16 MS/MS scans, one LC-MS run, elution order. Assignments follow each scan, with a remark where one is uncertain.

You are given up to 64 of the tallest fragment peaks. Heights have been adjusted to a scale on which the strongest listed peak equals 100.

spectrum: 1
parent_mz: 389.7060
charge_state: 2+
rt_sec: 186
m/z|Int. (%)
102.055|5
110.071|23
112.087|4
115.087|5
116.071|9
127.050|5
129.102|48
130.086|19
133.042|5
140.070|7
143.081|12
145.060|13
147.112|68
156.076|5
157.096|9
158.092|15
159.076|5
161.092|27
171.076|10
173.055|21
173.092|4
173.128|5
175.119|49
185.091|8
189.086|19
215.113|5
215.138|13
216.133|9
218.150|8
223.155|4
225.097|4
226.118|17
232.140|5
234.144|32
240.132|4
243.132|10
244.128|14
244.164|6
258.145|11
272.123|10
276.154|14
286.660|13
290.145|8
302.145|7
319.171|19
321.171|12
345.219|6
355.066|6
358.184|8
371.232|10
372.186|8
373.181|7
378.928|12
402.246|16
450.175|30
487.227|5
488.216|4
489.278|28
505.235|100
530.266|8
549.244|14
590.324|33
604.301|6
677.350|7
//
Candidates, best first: {"TSTNSIR": "likely, 70%"}
Neutral mass: 777.397 Da
Annotated peaks:
175.119,y1
590.324,y5
489.278,y4
161.092,a2
189.086,b2
158.092,y1-NH3
286.660,y5-H2O 2+
272.123,b3-H2O
171.076,b2-H2O
677.350,y6
112.087,immonium R-NH3

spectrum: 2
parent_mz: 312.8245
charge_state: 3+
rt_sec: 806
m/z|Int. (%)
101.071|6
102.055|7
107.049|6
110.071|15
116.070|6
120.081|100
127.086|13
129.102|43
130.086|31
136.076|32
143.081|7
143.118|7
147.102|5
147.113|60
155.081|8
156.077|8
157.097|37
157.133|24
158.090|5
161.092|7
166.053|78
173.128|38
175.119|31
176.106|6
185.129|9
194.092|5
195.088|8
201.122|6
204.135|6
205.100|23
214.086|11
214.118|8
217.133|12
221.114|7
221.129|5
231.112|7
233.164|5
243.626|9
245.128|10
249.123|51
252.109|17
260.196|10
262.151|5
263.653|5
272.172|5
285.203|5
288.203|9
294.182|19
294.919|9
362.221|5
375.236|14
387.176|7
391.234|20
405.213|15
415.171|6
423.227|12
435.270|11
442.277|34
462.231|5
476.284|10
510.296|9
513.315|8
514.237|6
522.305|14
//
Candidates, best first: {"GHGYVEFK": "probable, 90%"}
Formula: C44H61N11O12
Explained intensity: 37%
Bond coverage: 6 of 7
Neutral mass: 935.452 Da
Annotated peaks:
120.081,immonium F
147.113,y1
129.102,y1-H2O
136.076,immonium Y
130.086,y1-NH3
294.182,y2
252.109,b3
110.071,immonium H
405.213,y3-H2O
423.227,y3
195.088,b2
387.176,a4
102.055,immonium E
415.171,b4
514.237,b5

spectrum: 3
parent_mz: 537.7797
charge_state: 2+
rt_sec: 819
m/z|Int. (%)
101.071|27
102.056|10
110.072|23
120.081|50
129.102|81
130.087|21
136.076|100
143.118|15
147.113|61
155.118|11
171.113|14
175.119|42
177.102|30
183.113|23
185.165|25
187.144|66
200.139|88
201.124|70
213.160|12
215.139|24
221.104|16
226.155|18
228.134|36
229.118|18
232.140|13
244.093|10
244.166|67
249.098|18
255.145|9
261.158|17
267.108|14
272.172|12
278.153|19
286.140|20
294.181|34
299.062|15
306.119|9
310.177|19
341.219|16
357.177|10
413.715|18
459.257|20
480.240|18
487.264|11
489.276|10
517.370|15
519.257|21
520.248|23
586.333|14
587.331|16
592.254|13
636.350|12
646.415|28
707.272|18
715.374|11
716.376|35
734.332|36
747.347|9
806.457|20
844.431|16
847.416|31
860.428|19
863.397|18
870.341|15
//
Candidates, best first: unknown
Neutral mass: 1073.545 Da

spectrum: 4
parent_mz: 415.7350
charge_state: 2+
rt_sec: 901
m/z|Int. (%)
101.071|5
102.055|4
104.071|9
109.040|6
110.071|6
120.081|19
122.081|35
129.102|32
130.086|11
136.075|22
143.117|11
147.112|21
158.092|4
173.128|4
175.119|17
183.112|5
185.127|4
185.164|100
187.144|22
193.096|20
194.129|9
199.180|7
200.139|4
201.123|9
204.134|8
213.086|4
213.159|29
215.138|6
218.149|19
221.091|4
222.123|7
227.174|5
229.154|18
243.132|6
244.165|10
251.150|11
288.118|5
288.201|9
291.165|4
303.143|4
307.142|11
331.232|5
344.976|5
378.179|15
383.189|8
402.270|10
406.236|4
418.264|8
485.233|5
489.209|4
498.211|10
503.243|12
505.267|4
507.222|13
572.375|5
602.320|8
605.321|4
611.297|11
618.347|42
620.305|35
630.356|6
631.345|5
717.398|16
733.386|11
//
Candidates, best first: no reliable match
Neutral mass: 829.455 Da

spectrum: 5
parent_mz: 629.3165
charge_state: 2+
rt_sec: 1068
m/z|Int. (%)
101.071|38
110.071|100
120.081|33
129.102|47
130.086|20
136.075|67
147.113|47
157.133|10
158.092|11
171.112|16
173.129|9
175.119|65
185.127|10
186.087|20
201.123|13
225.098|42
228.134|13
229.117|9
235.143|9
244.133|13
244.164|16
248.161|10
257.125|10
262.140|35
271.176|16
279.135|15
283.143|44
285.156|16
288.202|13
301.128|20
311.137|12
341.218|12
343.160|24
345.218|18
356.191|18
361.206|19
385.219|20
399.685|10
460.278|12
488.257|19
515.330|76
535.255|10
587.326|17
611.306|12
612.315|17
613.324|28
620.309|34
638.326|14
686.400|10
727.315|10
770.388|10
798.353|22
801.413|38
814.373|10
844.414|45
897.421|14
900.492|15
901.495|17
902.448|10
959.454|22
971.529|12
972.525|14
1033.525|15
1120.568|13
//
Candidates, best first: {"IGQGTYSNVYR": "likely, 65%"}
Neutral mass: 1256.618 Da
Annotated peaks:
136.075,immonium Y
175.119,y1
101.071,immonium Q
620.309,b6
959.454,y8
356.191,b4
171.112,b2
271.176,a3
638.326,y5
158.092,y1-NH3
535.255,y9-H2O 2+
902.448,y7

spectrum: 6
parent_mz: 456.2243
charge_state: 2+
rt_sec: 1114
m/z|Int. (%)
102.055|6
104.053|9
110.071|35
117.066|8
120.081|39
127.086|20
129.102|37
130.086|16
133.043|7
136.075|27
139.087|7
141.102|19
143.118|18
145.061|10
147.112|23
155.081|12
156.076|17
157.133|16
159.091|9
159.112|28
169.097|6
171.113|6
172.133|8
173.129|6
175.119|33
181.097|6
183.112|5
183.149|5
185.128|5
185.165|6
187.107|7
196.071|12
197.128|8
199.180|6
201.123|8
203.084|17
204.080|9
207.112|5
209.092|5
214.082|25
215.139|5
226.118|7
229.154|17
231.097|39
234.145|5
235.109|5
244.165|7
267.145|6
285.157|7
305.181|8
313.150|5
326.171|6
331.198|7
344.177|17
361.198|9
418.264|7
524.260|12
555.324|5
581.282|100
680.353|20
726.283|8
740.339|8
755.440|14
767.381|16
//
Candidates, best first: {"GSSVGYWR": "probable, 95%"}
Formula: C41H58N12O12
Explained intensity: 31%
Bond coverage: 6 of 7
Neutral mass: 910.434 Da
Annotated peaks:
581.282,y4
175.119,y1
136.075,immonium Y
214.082,b3-H2O
680.353,y5
767.381,y6
524.260,y3
145.061,b2
159.091,immonium W
361.198,y2
117.066,a2
313.150,b4-H2O

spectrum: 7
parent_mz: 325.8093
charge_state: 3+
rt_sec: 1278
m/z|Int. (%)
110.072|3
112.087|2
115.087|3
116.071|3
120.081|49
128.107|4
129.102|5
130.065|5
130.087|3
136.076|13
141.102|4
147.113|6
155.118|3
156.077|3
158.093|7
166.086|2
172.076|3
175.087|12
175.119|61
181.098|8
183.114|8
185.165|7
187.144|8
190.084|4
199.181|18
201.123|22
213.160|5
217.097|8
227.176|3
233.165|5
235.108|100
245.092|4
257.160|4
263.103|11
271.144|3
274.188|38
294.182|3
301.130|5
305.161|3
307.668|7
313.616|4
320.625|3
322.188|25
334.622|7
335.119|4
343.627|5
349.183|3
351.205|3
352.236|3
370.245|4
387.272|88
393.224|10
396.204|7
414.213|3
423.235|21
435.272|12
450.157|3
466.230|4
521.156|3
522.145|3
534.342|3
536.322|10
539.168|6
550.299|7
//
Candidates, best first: unknown
Neutral mass: 974.406 Da

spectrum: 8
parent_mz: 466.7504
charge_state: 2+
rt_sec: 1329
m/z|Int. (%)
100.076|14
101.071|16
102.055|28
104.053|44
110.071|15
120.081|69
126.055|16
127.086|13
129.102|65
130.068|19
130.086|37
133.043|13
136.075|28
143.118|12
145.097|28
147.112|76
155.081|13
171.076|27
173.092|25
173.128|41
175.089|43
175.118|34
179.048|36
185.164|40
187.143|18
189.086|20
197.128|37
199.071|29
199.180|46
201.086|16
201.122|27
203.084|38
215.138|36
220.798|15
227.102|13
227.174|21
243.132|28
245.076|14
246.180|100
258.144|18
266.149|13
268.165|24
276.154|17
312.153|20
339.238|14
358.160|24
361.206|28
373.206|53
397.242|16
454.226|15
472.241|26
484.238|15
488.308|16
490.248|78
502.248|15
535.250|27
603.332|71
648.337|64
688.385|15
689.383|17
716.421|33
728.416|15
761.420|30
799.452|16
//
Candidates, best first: {"ESLIEDVK": "confident, 98%"}
Formula: C40H69N9O16
Explained intensity: 34%
Bond coverage: 6 of 7
Neutral mass: 931.486 Da
Annotated peaks:
246.180,y2
490.248,y4
147.112,y1
603.332,y5
129.102,y1-H2O
130.086,y1-NH3
716.421,y6
199.071,b2-H2O
361.206,y3
102.055,a1
472.241,y4-H2O
358.160,internal IED
312.153,b3-H2O
189.086,a2
Apparently also in the isolation window: MALIEPEK, 2+, precursor 465.75. Ions: b2 203.084, y2 276.154, y3 373.206, y4 502.248, y6 728.416, y7 799.452

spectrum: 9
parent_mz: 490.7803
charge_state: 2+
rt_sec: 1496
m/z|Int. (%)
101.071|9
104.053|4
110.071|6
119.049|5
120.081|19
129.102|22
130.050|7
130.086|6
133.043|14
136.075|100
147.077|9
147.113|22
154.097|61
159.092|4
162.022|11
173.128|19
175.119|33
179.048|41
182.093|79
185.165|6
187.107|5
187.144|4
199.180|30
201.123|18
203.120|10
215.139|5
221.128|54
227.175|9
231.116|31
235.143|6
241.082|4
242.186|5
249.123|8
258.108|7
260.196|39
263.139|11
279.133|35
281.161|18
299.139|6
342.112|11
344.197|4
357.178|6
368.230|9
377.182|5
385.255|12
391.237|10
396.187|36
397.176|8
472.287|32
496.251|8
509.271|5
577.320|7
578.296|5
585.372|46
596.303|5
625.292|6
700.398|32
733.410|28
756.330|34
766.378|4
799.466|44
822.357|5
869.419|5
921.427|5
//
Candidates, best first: none found
Neutral mass: 979.546 Da

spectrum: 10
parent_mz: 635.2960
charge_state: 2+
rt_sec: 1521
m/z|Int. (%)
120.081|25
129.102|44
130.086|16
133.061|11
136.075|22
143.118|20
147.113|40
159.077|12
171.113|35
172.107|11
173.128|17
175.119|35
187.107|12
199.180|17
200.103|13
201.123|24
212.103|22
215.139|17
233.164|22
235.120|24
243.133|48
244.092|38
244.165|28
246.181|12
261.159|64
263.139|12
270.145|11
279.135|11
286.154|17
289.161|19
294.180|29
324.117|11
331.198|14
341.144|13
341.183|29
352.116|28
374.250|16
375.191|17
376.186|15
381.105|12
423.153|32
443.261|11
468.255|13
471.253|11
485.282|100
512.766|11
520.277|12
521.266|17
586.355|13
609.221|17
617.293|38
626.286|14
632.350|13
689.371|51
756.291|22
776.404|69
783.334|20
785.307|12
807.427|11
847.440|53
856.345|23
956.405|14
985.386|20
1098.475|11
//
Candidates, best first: {"QASSLFDC[Carbamidomethyl]DVK": "possible, 45%"}
Neutral mass: 1268.577 Da
Annotated peaks:
129.102,y1-H2O
147.113,y1
617.293,b6-NH3
120.081,immonium F
783.334,y6
130.086,y1-NH3
626.286,precursor-H2O 2+
200.103,b2
246.181,y2
172.107,a2

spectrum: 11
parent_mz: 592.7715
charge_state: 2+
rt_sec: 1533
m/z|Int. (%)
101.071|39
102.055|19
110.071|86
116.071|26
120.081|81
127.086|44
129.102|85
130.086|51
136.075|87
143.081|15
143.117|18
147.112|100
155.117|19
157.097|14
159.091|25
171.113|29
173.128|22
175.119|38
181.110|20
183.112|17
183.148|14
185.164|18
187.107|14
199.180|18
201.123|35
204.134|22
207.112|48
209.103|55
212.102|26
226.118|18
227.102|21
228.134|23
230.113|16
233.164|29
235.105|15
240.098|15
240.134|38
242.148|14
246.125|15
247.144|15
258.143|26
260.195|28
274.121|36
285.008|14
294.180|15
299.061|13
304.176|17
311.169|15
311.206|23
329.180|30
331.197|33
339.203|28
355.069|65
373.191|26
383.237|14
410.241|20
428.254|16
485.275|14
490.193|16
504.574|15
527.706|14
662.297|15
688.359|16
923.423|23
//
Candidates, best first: unidentified
Neutral mass: 1183.528 Da

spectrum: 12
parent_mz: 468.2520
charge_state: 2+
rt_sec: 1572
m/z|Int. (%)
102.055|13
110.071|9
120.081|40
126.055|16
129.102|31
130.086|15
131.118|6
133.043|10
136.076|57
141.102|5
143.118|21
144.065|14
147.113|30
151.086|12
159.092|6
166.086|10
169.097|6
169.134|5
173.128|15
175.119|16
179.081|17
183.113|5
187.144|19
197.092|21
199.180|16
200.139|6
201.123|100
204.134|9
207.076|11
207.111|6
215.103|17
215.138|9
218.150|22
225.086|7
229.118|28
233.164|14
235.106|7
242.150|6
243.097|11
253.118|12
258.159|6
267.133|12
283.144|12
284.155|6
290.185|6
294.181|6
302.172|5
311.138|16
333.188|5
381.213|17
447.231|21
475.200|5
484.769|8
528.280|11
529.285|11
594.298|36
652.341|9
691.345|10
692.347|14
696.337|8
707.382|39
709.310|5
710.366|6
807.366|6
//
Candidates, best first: {"DILFNSAR": "probable, 85%"}
Formula: C41H66N12O13
Explained intensity: 30%
Bond coverage: 5 of 7
Neutral mass: 934.489 Da
Annotated peaks:
201.123,a2
120.081,immonium F
707.382,y6
594.298,y5
229.118,b2
447.231,y4
175.119,y1
333.188,y3

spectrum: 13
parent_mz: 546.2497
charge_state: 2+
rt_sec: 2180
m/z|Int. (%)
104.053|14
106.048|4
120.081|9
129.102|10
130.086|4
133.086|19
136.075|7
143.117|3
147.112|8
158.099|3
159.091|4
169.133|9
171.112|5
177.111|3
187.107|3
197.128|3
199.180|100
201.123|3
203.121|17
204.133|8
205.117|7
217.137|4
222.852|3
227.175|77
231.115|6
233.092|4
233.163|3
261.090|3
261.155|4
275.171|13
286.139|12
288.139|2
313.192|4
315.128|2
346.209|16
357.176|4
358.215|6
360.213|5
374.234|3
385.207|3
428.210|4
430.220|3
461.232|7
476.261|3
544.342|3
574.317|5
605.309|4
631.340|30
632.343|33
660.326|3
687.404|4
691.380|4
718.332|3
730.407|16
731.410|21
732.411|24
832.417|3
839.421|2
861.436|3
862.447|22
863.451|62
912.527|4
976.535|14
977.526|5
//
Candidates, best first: no reliable match
Neutral mass: 1090.485 Da

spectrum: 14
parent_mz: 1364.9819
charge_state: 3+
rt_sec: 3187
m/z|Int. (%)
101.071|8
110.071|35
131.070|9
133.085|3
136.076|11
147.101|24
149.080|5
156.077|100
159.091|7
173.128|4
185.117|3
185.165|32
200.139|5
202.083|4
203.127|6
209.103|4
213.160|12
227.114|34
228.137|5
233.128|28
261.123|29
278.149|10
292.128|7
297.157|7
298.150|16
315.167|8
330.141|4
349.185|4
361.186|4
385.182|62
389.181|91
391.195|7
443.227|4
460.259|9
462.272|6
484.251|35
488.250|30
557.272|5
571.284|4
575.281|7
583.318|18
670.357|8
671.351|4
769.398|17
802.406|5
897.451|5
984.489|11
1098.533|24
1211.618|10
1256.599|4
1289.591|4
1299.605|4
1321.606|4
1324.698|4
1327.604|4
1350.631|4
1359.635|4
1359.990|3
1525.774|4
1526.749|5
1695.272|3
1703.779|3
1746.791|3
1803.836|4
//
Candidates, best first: no confident match
Neutral mass: 4091.924 Da

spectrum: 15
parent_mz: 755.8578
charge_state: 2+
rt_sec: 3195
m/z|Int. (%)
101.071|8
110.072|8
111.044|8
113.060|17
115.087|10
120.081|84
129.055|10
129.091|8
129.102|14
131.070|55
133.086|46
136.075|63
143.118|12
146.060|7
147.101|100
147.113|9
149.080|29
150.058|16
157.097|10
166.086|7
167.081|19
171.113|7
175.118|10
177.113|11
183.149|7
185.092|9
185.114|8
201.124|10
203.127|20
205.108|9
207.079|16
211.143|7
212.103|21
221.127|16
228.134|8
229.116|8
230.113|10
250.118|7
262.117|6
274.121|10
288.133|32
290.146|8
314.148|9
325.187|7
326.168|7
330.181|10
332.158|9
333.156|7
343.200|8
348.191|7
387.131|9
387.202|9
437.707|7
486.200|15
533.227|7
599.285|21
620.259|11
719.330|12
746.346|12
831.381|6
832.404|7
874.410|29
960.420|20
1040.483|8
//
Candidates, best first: not identified
Neutral mass: 1509.701 Da

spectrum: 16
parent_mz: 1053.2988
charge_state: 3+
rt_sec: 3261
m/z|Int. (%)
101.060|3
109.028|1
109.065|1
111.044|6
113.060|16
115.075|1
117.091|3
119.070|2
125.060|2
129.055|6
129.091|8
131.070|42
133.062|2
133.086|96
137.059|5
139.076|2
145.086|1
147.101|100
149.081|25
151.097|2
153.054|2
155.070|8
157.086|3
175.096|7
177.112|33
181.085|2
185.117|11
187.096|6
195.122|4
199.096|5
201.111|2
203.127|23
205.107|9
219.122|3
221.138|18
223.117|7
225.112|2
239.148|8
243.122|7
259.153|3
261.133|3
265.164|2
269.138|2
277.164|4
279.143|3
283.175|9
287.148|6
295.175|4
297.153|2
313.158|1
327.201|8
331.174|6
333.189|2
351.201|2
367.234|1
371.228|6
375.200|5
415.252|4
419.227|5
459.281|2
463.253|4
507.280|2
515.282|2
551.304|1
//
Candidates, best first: unidentified
Neutral mass: 3156.875 Da

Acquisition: Organism of origin: Arabidopsis thaliana. Digested with trypsin. Which instrument and fragmentation? LTQ and HCD.